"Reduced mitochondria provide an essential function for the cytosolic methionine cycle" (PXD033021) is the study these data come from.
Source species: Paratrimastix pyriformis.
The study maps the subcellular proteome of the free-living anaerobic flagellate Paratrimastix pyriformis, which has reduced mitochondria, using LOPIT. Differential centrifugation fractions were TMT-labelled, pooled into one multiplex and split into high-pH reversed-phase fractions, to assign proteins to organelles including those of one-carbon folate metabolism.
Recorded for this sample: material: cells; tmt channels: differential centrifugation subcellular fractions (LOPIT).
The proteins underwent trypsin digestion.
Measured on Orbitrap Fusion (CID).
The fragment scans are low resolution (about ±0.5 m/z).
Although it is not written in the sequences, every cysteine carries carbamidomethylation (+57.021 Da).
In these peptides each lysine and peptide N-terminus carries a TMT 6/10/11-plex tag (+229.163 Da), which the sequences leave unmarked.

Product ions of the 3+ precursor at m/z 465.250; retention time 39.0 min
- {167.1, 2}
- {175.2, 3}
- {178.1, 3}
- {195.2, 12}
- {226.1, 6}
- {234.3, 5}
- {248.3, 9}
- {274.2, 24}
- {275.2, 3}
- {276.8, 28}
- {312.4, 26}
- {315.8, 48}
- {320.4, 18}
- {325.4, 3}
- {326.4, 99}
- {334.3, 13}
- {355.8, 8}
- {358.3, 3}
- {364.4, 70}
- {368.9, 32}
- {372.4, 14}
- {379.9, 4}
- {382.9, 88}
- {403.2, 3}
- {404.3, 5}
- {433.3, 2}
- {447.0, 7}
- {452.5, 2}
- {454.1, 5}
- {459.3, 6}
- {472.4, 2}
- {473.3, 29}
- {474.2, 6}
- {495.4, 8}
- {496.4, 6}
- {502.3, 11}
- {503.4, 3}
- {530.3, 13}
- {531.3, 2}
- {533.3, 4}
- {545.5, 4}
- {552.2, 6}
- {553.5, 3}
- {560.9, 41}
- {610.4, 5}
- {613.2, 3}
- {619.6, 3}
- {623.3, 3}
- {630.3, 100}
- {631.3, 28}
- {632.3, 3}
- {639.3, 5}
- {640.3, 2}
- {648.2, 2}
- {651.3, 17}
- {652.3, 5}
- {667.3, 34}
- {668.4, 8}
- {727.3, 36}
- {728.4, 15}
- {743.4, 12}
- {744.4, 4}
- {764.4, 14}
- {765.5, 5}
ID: GAN(deam)GHPQVEVR
Probability: 0.98
Alternative assignments: -
Backbone bonds with an ion: 9 of 10
Source protein: Xanthine dehydrogenase (PAPYR_7178, A0ABQ8UI25)
Location: 289-299
Organism: Paratrimastix pyriformis
Observed mass: 1392.728 Da
Peaks accounted for: 175.2 -> y1 +R, 274.2 -> y2 +V, 403.2 -> y3 +E, 502.3 -> y4 +V, 630.3 -> y5 +Q, 315.8 -> y5(2+), 727.3 -> y6 +P, 364.4 -> y6(2+), 358.3 -> b2 +GA, 473.3 -> b3 +N(deam), 530.3 -> b4 +G, 667.3 -> b5 +H, 334.3 -> b5(2+), 764.4 -> b6 +P, 382.9 -> b6(2+), 560.9 -> b9(2+) +QVE, 610.4 -> b10(2+) +V, 474.2 -> b3 M+1, 503.4 -> y4 M+1, 531.3 -> b4 M+1, 631.3 -> y5 M+1, 668.4 -> b5 M+1, 728.4 -> y6 M+1, 765.5 -> b6 M+1